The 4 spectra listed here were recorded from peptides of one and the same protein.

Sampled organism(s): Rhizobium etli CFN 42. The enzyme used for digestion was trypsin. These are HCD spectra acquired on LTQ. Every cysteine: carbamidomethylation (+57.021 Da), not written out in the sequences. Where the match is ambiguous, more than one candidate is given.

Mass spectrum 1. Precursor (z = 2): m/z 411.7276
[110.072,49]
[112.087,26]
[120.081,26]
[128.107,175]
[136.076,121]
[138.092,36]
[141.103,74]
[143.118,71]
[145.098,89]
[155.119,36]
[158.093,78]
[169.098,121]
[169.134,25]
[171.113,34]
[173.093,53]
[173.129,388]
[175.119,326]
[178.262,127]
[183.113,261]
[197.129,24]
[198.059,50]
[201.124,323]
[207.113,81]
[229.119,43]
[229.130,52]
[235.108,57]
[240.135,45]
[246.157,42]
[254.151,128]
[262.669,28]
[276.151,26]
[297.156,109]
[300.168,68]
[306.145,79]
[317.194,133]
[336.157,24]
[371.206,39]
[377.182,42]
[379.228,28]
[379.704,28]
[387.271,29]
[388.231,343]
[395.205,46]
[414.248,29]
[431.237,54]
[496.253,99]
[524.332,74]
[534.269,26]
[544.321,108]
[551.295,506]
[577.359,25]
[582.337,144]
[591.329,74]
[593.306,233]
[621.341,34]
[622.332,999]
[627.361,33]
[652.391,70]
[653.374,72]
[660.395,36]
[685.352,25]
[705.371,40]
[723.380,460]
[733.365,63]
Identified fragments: 175.119 -> y1+ +R, 246.157 -> y2+ +A, 317.194 -> y3+ +A, 388.231 -> y4+ +A, 551.295 -> y5+ +Y, 276.151 -> y5++, 622.332 -> y6+ +A, 723.380 -> y7+ +T, 201.124 -> b2+ +VT, 158.093 -> y1-NH3+, 229.130 -> y2-NH3+, 300.168 -> y3-NH3+, 371.206 -> y4-NH3+, 534.269 -> y5-NH3+, 705.371 -> y7-H2O+, 183.113 -> b2-H2O+, 254.151 -> b3-H2O+, 173.129 -> a2+, 145.098 -> internal TA-CO, 173.093 -> internal TA, 207.113 -> internal AY-CO, 235.108 -> internal AY, 306.145 -> internal AYA, 336.157 -> internal TAY, 377.182 -> internal AYAA, 112.087 -> imm R-NH3, 136.076 -> imm Y
Peptide: VTAYAAAR
Probability: 99%
Lower-ranked matches: none close

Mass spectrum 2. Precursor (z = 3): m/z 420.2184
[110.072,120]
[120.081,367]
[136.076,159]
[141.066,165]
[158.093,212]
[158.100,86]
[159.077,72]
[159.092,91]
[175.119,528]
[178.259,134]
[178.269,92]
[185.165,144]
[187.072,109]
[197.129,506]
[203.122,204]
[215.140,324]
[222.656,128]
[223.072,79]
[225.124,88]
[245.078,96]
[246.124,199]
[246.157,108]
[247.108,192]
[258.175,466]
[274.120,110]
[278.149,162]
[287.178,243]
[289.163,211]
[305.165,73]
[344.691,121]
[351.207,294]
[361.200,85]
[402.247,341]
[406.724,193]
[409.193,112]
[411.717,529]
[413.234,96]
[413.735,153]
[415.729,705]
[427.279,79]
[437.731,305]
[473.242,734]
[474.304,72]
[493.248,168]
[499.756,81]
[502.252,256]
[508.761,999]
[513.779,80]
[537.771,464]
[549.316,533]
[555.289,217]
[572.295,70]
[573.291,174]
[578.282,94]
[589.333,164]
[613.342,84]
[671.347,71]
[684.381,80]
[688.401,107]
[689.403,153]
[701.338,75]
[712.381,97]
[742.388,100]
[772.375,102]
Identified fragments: 175.119 -> y1+ +R, 222.656 -> y3++ +LR, 258.175 -> y4++ +A, 351.207 -> y6++ +AD, 415.729 -> y7++ +E, 473.242 -> y8++ +D, 508.761 -> y9++ +A, 158.093 -> y1-NH3+, 427.279 -> y3-NH3+, 613.342 -> y5-NH3+, 684.381 -> y6-NH3+, 406.724 -> y7-H2O++, 499.756 -> y9-H2O++, 225.124 -> b2-H2O+, 215.140 -> a2+
Peptide: ELADEADALRR
Probability: 99%
Lower-ranked matches: none close

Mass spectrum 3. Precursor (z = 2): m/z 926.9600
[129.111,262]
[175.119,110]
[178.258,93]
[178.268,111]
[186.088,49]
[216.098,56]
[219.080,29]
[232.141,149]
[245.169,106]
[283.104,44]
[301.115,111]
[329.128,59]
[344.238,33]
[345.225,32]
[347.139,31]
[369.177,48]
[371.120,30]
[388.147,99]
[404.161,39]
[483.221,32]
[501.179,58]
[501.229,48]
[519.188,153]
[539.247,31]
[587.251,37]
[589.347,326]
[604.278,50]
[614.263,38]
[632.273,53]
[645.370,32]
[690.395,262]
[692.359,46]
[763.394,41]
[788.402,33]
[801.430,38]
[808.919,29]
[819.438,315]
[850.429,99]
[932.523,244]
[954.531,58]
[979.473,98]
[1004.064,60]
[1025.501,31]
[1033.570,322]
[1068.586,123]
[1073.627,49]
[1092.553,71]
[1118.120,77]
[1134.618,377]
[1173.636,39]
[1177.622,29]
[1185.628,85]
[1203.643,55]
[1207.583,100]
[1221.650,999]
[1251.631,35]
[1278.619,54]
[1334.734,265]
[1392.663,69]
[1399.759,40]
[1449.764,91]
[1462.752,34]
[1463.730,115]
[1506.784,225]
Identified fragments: 175.119 -> y1+ +R, 232.141 -> y2+ +G, 345.225 -> y3+ +I, 589.347 -> y5+ +PF, 690.395 -> y6+ +T, 819.438 -> y7+ +E, 932.523 -> y8+ +I, 1033.570 -> y9+ +T, 1134.618 -> y10+ +T, 1221.650 -> y11+ +S, 1334.734 -> y12+ +I, 1449.764 -> y13+ +D, 1506.784 -> y14+ +G, 219.080 -> b2+ +MS, 347.139 -> b3+ +Q, 404.161 -> b4+ +G, 519.188 -> b5+ +D, 632.273 -> b6+ +I, 801.430 -> y7-H2O+, 1203.643 -> y11-H2O+, 808.919 -> y15-H2O++, 329.128 -> b3-H2O+, 501.179 -> b5-H2O+, 614.263 -> b6-H2O+, 604.278 -> a6+, 186.088 -> internal QG, 216.098 -> internal SQ, 301.115 -> internal QGD, 388.147 -> internal SQGD
Peptide: MSQGDISTTIETPFIGR
Probability: 99%
Lower-ranked matches: none close

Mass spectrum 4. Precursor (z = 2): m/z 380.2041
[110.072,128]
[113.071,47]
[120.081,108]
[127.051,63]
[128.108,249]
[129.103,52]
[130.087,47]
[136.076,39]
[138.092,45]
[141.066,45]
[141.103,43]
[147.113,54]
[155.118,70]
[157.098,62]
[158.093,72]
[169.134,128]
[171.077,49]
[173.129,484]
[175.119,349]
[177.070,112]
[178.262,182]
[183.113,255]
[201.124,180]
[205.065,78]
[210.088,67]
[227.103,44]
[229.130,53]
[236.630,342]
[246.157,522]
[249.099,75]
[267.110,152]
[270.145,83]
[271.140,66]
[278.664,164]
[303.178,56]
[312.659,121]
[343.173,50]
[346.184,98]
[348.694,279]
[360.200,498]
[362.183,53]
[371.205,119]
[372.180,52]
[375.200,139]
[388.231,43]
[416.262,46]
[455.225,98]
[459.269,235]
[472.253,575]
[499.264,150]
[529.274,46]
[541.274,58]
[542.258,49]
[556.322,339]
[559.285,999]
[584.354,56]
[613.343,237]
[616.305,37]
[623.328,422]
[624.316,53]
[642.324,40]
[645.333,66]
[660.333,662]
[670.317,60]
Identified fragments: 175.119 -> y1+ +R, 246.157 -> y2+ +A, 375.200 -> y3+ +E, 472.253 -> y4+ +P, 236.630 -> y4++, 559.285 -> y5+ +S, 660.333 -> y6+ +T, 201.124 -> b2+ +VT, 158.093 -> y1-NH3+, 229.130 -> y2-NH3+, 455.225 -> y4-NH3+, 541.274 -> y5-H2O+, 542.258 -> y5-NH3+, 271.140 -> y5-H2O++, 642.324 -> y6-H2O+, 183.113 -> b2-H2O+, 270.145 -> b3-H2O+, 173.129 -> a2+, 227.103 -> internal PE
Peptide: VTSPEAR
Probability: 99%
Lower-ranked matches: none close

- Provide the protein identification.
  Methyl-accepting chemotaxis protein (mcpZch1, Q2KCB2).

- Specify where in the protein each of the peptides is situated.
  VTSPEAR (71-77), VTAYAAAR (389-396), MSQGDISTTIETPFIGR (545-561), ELADEADALRR (813-823).

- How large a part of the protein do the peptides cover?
  43 out of 843 residues (5%).